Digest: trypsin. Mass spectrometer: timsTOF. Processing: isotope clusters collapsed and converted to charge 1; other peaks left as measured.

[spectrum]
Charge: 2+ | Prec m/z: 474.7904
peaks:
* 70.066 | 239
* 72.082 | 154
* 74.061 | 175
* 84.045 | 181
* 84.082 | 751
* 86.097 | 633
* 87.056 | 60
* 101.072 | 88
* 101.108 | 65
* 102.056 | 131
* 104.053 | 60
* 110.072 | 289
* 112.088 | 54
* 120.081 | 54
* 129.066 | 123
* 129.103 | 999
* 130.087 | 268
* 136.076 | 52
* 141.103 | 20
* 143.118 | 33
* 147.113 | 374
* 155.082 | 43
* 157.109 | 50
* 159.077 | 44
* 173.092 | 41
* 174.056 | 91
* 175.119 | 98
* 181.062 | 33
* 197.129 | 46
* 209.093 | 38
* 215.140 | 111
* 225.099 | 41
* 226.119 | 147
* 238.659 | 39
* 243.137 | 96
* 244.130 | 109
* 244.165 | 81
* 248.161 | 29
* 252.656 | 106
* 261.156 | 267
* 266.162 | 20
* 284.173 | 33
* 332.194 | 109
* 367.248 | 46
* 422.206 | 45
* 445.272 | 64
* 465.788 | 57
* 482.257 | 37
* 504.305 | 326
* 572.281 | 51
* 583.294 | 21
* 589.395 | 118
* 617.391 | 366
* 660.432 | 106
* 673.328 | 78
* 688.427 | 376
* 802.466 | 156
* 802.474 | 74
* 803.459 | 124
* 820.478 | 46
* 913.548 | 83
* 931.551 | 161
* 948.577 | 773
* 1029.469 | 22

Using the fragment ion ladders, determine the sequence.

In neutral form, the 2+ precursor at m/z 474.7904 has a mass of 947.566 Da.

The y ladder begins at 19.018 (water plus a proton) and is read from the C-terminus:
y1 147.113: +128.095 = K
y2 261.156: +114.043 = N
y3 332.194: +71.038 = A
Gap between the last y ion and the whole peptide (MH+): 616.38 = a gap, not read here

b series, reading in from the N-terminus, initial value a proton (1.007):
b? 367.248: +366.241 = a gap, not read here
b? 504.305: +137.057 = H
b? 617.391: +113.086 = L/I
b? 688.427: +71.036 = A
b? 802.466: +114.039 = N
MH+ less water exceeds the last b ion by 128.10, corresponding to K

Partial sequence: <gap 366.241>HLANK. L stands for leucine or isoleucine, which have the same mass.

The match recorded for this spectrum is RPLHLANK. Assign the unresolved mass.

Gap 366.241 -> RPL (366.238)
Whole peptide: calculated 947.566 Da, measured 947.566.

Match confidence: 98%
What each peak is:
immonium P	70.066
immonium K-NH3	84.082
immonium L/I	86.097
immonium N	87.056
immonium K	101.108
immonium H	110.072
immonium R-NH3	112.088
y1-H2O	129.103
y1-NH3	130.087
y1	147.113
y2-NH3	244.130
b4++	252.656
y2	261.156
y3	332.194
b3	367.248
precursor-H2O++	465.788
b4	504.305
a5	589.395
b5	617.391
a6	660.432
b6	688.427
b7	802.466
precursor	948.577